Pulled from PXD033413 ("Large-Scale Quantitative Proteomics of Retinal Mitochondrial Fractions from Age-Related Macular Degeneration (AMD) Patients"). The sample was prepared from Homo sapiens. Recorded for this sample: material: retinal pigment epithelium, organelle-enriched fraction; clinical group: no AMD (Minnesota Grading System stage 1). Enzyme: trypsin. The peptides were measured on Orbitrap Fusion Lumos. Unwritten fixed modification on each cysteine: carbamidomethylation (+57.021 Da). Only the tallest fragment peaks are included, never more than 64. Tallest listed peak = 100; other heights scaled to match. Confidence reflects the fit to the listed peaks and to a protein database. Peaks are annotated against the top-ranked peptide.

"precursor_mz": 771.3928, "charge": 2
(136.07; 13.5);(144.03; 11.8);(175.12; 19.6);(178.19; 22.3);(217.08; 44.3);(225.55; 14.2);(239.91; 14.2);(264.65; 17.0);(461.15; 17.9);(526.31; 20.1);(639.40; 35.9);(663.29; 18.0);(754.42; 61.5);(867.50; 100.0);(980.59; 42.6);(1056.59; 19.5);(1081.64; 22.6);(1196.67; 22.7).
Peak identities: y7 (867.50), y6 (754.42), b2 (217.08), y8 (980.59), y5 (639.40), y10 (1196.67), y9 (1081.64), y4 (526.31), y1 (175.12), b4 (461.15)
Interpretation: TDEDTIIDIITHR [very high]
Modified residues: none
Chemical formula: C65H108N18O25
Monoisotopic mass: 1540.7733 Da
Error: -1.5 ppm
Bonds covered: 9 of 12
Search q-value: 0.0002
Protein's organism: Homo sapiens
Cleavage: one end was not made by the enzyme
Order taken from the database: T1-D2, I10-H12